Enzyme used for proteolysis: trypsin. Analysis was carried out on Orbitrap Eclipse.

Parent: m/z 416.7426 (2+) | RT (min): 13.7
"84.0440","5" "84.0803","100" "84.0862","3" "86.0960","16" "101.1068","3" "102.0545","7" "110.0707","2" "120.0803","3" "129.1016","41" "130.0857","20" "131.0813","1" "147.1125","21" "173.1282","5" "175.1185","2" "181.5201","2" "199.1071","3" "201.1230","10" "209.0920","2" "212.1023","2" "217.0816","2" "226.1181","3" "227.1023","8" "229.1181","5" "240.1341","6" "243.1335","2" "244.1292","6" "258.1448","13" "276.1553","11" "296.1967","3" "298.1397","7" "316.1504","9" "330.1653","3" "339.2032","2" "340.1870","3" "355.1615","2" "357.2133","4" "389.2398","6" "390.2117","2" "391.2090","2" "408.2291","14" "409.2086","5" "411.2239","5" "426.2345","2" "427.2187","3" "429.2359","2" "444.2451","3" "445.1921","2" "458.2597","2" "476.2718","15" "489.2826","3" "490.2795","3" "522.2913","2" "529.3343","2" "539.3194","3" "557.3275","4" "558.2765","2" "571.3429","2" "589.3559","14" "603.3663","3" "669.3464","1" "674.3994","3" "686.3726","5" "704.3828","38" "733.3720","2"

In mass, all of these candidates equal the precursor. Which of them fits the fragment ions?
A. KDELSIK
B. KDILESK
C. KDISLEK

C = KDISLEK.

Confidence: 99%
Matched peaks: {"84.04": "Imm-E-H2O", "84.08": "Imm-K-NH3", "86.10": "Imm-L/I", "101.11": "a1+", "102.05": "Imm-E", "129.10": "y1-H2O+", "130.09": "y1-NH3+", "147.11": "y1+", "173.13": "int IS-CO", "201.12": "int IS", "226.12": "b2-H2O+", "227.10": "b2-NH3+", "229.12": "int DI", "243.13": "int LE", "244.13": "b2+", "258.14": "y2-H2O+", "276.16": "y2+", "298.14": "int DIS-H2O", "316.15": "int DIS", "330.17": "int SLE", "339.20": "b3-H2O+", "340.19": "b3-NH3+", "357.21": "b3+", "389.24": "y3+", "408.23": "parent-NH3++", "426.23": "b4-H2O+", "427.22": "b4-NH3+", "429.24": "int DISL", "444.25": "b4+", "458.26": "y4-H2O+", "476.27": "y4+", "529.33": "a5+", "539.32": "b5-H2O+", "557.33": "b5+", "571.34": "y5-H2O+", "589.36": "y5+", "669.35": "b6-NH3+", "686.37": "b6+", "704.38": "y6+"}